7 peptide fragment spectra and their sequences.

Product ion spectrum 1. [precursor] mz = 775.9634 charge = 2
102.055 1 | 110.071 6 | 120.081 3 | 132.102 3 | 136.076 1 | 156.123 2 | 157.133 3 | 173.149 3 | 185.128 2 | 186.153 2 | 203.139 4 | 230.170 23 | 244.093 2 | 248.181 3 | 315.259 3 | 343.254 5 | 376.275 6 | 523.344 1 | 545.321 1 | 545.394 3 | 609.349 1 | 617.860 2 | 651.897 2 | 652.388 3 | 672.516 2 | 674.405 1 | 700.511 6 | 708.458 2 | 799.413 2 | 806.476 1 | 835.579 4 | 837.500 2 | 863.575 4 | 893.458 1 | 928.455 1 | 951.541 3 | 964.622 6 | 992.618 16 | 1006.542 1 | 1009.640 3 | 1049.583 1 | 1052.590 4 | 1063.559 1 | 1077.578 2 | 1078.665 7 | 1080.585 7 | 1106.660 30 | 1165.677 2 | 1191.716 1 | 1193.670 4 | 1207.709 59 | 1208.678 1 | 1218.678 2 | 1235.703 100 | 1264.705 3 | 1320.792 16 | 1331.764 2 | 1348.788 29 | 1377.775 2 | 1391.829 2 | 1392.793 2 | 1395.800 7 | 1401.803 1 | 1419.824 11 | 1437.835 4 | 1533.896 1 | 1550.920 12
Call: [+229.1629]-LK[+229.1629]YENELAL
P(correct): 0.99
Intensity explained: 79% | Specificity: one end was not made by the enzyme
Peak assignments: imm E 102.055; y1 132.102; imm Y 136.076; y2-H2O 185.128; y2 203.139; tag ion 230.170; int. EN 244.093; a1 315.259; b1 343.254; b5-NH3 2+ 545.321; b6-H2O 2+ 609.349; a2 672.516; b2 700.511; a3 835.579; b3 863.575; a4 964.622; b4 992.618; a5 1078.665; b5 1106.660; a6 1207.709; y8 1208.678; b6-NH3 1218.678; b6 1235.703; a7 1320.792; b7-NH3 1331.764; b7 1348.788; a8 1391.829; b8-H2O 1401.803; b8 1419.824; precursor 1550.920

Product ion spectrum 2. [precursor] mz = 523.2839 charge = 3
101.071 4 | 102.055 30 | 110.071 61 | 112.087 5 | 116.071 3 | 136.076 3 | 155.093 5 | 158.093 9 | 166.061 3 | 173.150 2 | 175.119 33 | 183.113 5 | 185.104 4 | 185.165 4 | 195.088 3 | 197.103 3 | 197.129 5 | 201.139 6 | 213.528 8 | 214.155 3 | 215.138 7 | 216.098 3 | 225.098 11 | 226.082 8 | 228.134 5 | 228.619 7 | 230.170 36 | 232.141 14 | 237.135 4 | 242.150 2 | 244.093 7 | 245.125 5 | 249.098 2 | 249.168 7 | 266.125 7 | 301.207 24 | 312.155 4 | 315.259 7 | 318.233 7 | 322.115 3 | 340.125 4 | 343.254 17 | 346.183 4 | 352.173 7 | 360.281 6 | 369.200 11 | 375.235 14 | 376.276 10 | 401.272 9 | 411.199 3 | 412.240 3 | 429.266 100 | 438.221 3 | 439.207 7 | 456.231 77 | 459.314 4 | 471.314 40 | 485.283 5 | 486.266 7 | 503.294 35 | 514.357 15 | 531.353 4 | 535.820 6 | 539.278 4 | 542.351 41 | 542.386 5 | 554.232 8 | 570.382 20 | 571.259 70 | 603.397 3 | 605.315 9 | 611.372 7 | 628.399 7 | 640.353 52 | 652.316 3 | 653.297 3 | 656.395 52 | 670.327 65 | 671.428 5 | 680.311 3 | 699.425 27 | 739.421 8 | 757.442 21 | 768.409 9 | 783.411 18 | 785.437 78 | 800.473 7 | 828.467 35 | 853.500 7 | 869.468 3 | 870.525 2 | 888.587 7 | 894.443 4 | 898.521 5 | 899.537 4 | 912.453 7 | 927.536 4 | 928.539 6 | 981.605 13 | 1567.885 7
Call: [+229.1629]-AQLNELVN[+0.9840]SHGR
P(correct): 0.99
Intensity explained: 65% | Source protein: Envoplakin (EVPL, Q92817)
Peak assignments: imm Q 101.071; imm E 102.055; imm H 110.071; imm R-NH3 112.087; y1-NH3 158.093; y1 175.119; y3 2+ 185.104; int. HG 195.088; int. SH-CO 197.103; int. QL-CO 214.155; int. NE-CO 216.098; int. SH 225.098; int. NE-H2O 226.082; int. LN 228.134; y4 2+ 228.619; tag ion 230.170; y2 232.141; int. QL 242.150; int. NE 244.093; b1 301.207; int. N[+0.9840]SH-H2O 322.115; int. N[+0.9840]SH 340.125; y3-NH3 352.173; y3 369.200; a2 401.272; b2-NH3 412.240; b2 429.266; y4-H2O 438.221; y4-NH3 439.207; y4 456.231; a3 514.357; b3 542.351; y5-NH3 554.232; y5 571.259; a4 628.399; y6-H2O 652.316; y6-NH3 653.297; b4 656.395; y6 670.327; a5 757.442; b5-NH3 768.409; y7 783.411; b5 785.437; a6 870.525; y8-H2O 894.443; b6 898.521; y8 912.453

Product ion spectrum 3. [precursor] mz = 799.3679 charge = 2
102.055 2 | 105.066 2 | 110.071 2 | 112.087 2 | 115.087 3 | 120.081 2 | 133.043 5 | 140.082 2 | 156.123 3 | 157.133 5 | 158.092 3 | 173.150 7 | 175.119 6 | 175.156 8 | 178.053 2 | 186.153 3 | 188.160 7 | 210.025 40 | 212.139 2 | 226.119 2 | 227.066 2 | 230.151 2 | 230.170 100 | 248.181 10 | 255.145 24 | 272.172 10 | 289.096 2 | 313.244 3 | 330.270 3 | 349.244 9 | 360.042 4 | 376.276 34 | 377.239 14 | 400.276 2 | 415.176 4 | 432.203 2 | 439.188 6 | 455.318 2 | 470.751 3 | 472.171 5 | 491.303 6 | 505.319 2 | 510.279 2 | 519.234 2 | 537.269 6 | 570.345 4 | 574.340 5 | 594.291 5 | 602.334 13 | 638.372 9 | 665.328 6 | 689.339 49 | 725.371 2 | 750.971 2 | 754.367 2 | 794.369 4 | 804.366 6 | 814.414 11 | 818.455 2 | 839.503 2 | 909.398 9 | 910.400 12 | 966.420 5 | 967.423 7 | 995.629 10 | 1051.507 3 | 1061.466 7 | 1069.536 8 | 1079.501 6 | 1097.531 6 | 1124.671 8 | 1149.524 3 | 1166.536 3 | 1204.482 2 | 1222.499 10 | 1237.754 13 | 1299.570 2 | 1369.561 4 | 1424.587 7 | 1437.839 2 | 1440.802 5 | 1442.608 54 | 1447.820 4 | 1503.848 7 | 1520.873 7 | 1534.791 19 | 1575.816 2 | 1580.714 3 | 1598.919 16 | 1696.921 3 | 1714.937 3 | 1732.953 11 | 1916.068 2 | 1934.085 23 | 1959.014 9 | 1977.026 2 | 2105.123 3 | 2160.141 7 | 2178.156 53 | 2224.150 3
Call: [+229.1629]-FC[+57.0215]GAEDGLSC[+57.0215]PR
P(correct): 0.99
Intensity explained: 35% | Source protein: Mucin-5AC (MUC5AC, P98088) | Specificity: one end was not made by the enzyme
Peak assignments: imm E 102.055; imm R-NH3 112.087; imm F 120.081; imm C(cam) 133.043; y1-NH3 158.092; y1 175.119; tag ion 230.170; y2-NH3 255.145; y2 272.172; int. C[+57.0215]GA 289.096; a1 349.244; b1 377.239; y3-NH3 415.176; y3 432.203; y4 519.234; b2 537.269; b3 594.291; b4 665.328; y6 689.339; b5 794.369; y7 804.366; b6 909.398; b7 966.420; a8 1051.507; y10 1061.466; b8 1079.501; b9 1166.536; y11-NH3 1204.482

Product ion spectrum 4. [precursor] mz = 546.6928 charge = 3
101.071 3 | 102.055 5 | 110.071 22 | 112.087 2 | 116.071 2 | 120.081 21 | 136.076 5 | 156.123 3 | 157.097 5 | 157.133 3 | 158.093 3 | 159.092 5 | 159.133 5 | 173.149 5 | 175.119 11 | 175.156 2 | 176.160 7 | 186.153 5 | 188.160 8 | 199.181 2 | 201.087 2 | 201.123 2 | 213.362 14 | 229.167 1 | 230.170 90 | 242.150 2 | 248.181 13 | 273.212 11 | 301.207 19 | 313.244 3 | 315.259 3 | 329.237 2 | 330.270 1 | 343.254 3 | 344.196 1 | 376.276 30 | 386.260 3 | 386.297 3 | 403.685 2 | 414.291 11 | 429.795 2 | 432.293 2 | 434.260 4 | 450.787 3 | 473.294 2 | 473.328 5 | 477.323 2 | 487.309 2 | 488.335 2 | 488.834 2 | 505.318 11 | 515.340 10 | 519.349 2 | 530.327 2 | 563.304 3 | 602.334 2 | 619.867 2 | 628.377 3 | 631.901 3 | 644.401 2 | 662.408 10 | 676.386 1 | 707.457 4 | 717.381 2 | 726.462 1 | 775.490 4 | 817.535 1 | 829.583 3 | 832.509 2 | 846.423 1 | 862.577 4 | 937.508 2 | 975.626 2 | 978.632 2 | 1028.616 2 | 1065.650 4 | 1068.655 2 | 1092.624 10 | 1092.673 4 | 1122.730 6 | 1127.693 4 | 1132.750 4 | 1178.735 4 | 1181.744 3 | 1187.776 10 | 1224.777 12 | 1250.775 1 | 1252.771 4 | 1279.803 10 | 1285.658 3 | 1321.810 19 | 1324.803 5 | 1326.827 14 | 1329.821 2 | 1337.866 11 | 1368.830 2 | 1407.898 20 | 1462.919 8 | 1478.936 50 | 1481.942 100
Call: [+229.1629]-ALTFIK[+229.1629]EK[+229.1629] via the M+1 peak
P(correct): 0.99
Intensity explained: 33% | Source protein: Collagen alpha-1(XII) chain (COL12A1, Q99715)
Peak assignments: imm E 102.055; imm F 120.081; tag ion 230.170; a1 273.212; b1 301.207; y1 376.276; a2 386.297; b2 414.291; y2-H2O 487.309; y4 2+ 488.335; y4 2+ isotope 488.834; y2 505.318; b3 515.340; b4-H2O 644.401; b4 662.408; b5 775.490; y3 862.577; y5 1122.730; b6 1132.750

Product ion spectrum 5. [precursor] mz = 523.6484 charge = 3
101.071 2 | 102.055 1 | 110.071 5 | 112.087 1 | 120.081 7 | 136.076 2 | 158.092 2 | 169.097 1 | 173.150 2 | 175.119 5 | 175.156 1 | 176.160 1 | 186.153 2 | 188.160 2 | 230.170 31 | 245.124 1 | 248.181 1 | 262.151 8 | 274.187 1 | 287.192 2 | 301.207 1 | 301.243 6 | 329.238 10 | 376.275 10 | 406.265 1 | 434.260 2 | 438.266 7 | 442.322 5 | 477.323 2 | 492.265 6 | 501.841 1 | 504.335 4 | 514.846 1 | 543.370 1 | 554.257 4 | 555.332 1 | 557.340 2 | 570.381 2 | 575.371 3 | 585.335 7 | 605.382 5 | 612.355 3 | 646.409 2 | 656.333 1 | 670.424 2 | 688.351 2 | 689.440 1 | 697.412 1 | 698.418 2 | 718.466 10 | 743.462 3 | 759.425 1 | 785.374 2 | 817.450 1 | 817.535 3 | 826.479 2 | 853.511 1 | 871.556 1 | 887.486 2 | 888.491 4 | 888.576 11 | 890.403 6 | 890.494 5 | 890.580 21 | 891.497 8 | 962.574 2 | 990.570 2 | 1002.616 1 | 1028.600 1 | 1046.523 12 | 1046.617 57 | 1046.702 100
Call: [+229.1629]-AHFIQPAAQK[+229.1629]
P(correct): 0.90
Intensity explained: 21% | Source protein: SWI/SNF-related matrix-associated actin-dependent regulator of chromatin subfamily A member 5 (SMARCA5, O60264) | Specificity: one end was not made by the enzyme
Peak assignments: imm Q 101.071; imm H 110.071; imm F 120.081; tag ion 230.170; b1 301.207; y1 376.275; b2 438.266; y2 504.335; a3 557.340; y3 575.371; b3 585.335; y4 646.409; a4 670.424; b4 698.418; y5 743.462; b5 826.479

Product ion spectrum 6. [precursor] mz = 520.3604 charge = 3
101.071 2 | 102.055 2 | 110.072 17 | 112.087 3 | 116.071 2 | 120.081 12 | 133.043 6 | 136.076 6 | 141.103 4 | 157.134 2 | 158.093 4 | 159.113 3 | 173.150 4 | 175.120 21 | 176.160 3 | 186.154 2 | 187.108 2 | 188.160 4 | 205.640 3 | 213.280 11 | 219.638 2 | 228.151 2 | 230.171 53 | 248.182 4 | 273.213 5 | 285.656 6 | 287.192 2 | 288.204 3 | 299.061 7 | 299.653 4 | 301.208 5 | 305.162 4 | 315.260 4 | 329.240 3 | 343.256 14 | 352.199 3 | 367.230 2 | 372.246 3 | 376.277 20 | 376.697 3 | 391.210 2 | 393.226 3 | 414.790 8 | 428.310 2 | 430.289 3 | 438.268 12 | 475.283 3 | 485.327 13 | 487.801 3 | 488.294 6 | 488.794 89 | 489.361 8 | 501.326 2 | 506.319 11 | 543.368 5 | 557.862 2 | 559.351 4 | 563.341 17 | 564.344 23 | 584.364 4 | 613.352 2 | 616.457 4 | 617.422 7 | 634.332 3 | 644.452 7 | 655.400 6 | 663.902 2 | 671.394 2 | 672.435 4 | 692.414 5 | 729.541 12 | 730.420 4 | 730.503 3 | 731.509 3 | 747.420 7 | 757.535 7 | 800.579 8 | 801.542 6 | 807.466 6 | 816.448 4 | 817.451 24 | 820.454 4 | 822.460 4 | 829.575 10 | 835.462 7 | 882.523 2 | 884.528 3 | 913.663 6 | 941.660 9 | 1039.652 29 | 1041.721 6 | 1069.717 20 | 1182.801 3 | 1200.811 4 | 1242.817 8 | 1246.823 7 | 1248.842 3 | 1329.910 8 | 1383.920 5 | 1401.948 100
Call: [+229.1629]-GK[+229.1629]IALQLK[+229.1629] via the M+1 peak
P(correct): 0.90
Intensity explained: 22% | Source protein: CXXC motif containing zinc binding protein (CZIB, Q9NWV4)
Peak assignments: imm Q 101.071; tag ion 230.171; b1 287.192; y1 376.277; b4 2+ 414.790; y2 489.361; a2 616.457; y3 617.422; b2 644.452; a3 729.541; y4 730.503; y4 isotope 731.509; b3 757.535; y5 801.542; a5 913.663; b5 941.660; a6 1041.721; b6 1069.717; b7 1182.801

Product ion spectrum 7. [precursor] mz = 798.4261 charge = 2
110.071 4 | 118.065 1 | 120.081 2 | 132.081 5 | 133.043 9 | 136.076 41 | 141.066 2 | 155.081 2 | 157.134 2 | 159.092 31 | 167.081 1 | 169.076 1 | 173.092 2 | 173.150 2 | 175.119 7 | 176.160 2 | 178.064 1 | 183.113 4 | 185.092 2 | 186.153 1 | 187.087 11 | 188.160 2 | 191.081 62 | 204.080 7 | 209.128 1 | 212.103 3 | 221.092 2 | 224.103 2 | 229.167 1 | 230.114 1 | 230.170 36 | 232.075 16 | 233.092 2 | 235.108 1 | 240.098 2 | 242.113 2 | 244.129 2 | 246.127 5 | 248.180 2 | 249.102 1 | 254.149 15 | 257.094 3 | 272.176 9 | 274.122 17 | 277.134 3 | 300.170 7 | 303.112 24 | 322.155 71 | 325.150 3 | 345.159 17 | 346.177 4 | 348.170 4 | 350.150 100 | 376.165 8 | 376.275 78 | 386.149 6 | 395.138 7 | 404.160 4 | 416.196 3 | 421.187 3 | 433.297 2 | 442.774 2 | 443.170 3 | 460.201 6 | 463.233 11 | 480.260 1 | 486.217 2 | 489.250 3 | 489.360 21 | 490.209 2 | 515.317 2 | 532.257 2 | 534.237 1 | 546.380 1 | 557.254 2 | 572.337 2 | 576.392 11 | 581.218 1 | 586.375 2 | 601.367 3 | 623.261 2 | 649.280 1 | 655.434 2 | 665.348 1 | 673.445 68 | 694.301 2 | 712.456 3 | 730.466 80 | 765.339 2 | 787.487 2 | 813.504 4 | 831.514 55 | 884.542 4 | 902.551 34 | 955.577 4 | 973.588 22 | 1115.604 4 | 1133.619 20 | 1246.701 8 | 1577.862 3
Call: YWLC[+57.0215]AATGPSIK[+229.1629]
P(correct): 0.99
Intensity explained: 80% | Source protein: Small ribosomal subunit protein RACK1 (RACK1, P63244)
Peak assignments: imm C(cam) 133.043; imm Y 136.076; int. GP 155.081; imm W 159.092; int. PS-H2O 167.081; int. AT 173.092; int. PS 185.092; int. C[+57.0215]A-CO 204.080; int. ATG-H2O 212.103; int. GPS-H2O 224.103; int. ATG 230.114; tag ion 230.170; int. C[+57.0215]A 232.075; int. GPS 242.113; int. AAT 244.129; int. LC[+57.0215]-CO 246.127; int. WL-CO 272.176; int. LC[+57.0215] 274.122; int. WL 300.170; int. C[+57.0215]AA 303.112; a2 322.155; int. LC[+57.0215]A 345.159; b2 350.150; y1 376.275; int. C[+57.0215]AAT 404.160; int. LC[+57.0215]AA 416.196; y7-H2O 2+ 442.774; int. WLC[+57.0215] 460.201; b3 463.233; y2 489.360; y3 576.392; b4 623.261; y4-H2O 655.434; y4 673.445; b5 694.301; y5-H2O 712.456; y5 730.466; b6 765.339; y6-H2O 813.504; y6 831.514; y7-H2O 884.542; y7 902.551; y8-H2O 955.577; y8 973.588; y9-H2O 1115.604; y9 1133.619; y10 1246.701

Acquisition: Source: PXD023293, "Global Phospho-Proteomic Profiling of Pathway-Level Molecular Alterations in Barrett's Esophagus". This one is from Homo sapiens. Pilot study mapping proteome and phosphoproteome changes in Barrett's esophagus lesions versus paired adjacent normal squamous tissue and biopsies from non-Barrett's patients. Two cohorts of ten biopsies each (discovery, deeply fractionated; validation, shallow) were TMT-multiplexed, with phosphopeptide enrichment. Digestion: trypsin. The instrument used was Q Exactive HF-X. Charge deconvolution was applied to those fragments whose charge was readable.